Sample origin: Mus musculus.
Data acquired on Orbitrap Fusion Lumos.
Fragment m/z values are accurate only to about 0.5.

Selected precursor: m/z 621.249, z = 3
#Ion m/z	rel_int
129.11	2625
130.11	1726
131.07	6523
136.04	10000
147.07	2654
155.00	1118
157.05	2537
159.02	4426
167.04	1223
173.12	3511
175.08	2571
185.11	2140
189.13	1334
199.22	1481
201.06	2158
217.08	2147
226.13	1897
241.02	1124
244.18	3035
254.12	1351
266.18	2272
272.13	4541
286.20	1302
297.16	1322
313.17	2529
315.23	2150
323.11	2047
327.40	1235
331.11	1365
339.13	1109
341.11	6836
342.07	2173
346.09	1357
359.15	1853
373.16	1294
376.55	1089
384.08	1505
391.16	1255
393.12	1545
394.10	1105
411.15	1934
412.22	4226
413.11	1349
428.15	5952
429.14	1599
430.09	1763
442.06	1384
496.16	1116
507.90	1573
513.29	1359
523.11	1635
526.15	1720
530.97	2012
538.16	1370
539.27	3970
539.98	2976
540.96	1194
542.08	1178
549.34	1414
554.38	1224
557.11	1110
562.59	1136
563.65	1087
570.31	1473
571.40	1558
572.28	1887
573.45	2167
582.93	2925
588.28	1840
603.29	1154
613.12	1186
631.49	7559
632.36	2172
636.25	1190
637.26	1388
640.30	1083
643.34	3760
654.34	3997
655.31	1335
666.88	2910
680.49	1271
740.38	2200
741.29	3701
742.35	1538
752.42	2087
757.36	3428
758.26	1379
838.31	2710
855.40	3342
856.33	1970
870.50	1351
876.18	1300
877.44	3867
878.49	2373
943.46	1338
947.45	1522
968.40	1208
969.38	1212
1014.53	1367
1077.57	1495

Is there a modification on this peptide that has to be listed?
Yes, specifically phosphorylation on S15.

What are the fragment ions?
147.07 [y(1)+]; 244.18 [y(2)+]; 411.15 [y(3)+]; 526.15 [y(4)+]; 654.34 [y(5)+]; 741.29 [y(6)+]; 855.40 [y(7)+]; 968.40 [y(8)+]; 159.02 [b(2)+]; 636.25 [b(7)+]; 313.17 [y(3)-H3PO4+]; 643.34 [y(6)-H3PO4+]; 757.36 [y(7)-H3PO4+]; 131.07 [a(2)+]; 428.15 [y(4)-H3PO4+ or y(7)++]; 549.34 [y(9)++ or b(6)+]; 655.31 [y(5)+ isotope]; 742.35 [y(6)+ isotope]; 758.26 [y(7)-H3PO4+ isotope]; 856.33 [y(7)+ isotope]

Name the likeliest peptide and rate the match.
SASSDTSEELNSQDS(ph)PK
ID confidence: 99%

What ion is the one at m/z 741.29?
The ion observed at m/z 741.29 is y(6)+. It represents the last 6 residues (SQDSPK), charge 1+.

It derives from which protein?
Na(+)/H(+) exchange regulatory cofactor NHE-RF1 (Nherf1, P70441), residues 283 to 299.